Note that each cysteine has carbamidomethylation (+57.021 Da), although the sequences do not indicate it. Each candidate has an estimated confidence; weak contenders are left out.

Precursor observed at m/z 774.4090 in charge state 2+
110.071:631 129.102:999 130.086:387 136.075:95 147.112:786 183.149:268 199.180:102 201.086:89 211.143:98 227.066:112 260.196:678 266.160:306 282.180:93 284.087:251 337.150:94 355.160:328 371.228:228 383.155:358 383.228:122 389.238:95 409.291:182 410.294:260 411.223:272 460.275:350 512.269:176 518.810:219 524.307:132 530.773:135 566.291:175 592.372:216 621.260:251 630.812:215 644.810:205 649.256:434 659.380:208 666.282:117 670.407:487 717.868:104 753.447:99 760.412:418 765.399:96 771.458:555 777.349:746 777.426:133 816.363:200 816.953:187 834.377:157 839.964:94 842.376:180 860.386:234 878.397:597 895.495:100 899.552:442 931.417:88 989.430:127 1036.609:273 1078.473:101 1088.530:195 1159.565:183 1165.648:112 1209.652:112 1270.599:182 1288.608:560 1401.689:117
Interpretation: [Glu->pyro-Glu]-EN[Deamidated]GVEHKTPIAEIK
Assignment confidence: 99%
Alternatives: none in contention
Mods: cyclisation to pyroglutamate on the N-terminus and deamidation on N2; Formula: C68H110N18O23; Measured neutral mass: 1546.803 Da
Fragment ions: 147.112 [y1] | 260.196 [y2] | 389.238 [y3] | 460.275 [y4] | 670.407 [y6] | 771.458 [y7] | 899.552 [y8] | 1036.609 [y9] | 518.810 [y9++] | 1165.648 [y10] | 227.066 [b2] | 284.087 [b3] | 383.155 [b4] | 649.256 [b6] | 777.349 [b7] | 878.397 [b8] | 1088.530 [b10] | 1159.565 [b11] | 1288.608 [b12] | 644.810 [b12++] | 1401.689 [b13] | 129.102 [y1-H2O] | 130.086 [y1-NH3] | 371.228 [y3-H2O] | 753.447 [y7-H2O] | 860.386 [b8-H2O] | 1270.599 [b12-H2O] | 355.160 [a4] | 621.260 [a6] | 765.399 [p-H2O++] | 183.149 [internal PI-CO] | 201.086 [internal AE] | 211.143 [internal PI] | 266.160 [internal HK] | 282.180 [internal PIA] | 383.228 [internal TPIA] | 411.223 [internal PIAE] | 524.307 [internal PIAEI] | 110.071 [imm H]

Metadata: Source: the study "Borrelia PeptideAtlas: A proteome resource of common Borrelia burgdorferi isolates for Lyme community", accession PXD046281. The sample was sourced from Borreliella burgdorferi. Recorded for this sample: run type: fraction series; strain: B31-5A4; extract: total proteome, high pH reversed-phase fractionation; fraction: fraction 9.